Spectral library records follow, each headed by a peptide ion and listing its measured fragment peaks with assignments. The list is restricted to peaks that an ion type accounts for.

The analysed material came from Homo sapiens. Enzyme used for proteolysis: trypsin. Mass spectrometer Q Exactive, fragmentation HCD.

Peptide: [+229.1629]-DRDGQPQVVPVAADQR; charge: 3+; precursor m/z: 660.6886
101.071	6	immonium Q
112.087	8	immonium R-NH3
158.093	6	y1-NH3
169.134	18	internal VP-CO
175.119	25	y1
197.129	12	internal VP
226.119	20	internal QP
230.171	63	intact tag
268.166	8	internal PVA
286.151	13	y2-NH3
303.178	100	y2
308.666	8	b3++
325.187	7	internal PQV
345.197	11	b1
401.210	9	b5++
449.733	12	b6++
454.230	8	internal PVAAD
513.763	84	b7++
560.274	15	y5
563.298	35	b8++
612.831	19	b9++
673.348	5	b4
740.378	6	y14++
756.400	72	y7
773.410	5	b13-NH3++
784.378	22	b5-NH3
801.404	11	b5
855.470	12	y8
954.540	7	y9
998.517	5	a7
1009.490	5	b7-NH3
1026.517	13	b7
1097.591	12	a8
1125.591	6	b8
P(correct): 0.99

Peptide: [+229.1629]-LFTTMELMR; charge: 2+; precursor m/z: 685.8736
104.053	16	immonium M
120.081	35	immonium F
158.093	11	y1-NH3
175.119	42	y1
230.171	100	intact tag
289.133	12	y2-NH3
306.160	5	y2
315.260	21	a1
343.255	27	b1
419.244	18	y3
490.321	11	b2
591.371	9	b3
674.406	8	b4-H2O
692.418	25	b4
780.372	5	y6
823.459	16	b5
881.421	10	y7
924.507	7	a6
952.503	36	b6
1028.493	22	y8
1065.589	9	b7
P(correct): 0.99

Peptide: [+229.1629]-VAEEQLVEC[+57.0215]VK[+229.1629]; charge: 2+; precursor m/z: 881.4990
102.055	7	immonium E
230.171	100	intact tag
301.244	23	a1
329.239	27	b1
376.276	50	y1
400.276	16	b2
475.345	13	y2
501.324	5	a3
529.319	18	b3
630.368	8	a4
635.376	18	y3
658.364	20	b4
758.424	6	a5
764.420	21	y4
786.421	31	b5
863.487	18	y5
871.514	5	a6
872.495	7	prec-H2O++
872.979	8	prec-NH3++
899.505	24	b6
976.572	8	y6
998.575	15	b7
1104.630	6	y7
1127.620	10	b8
1233.680	6	y8
1287.647	6	b9
1433.754	10	y10
P(correct): 0.99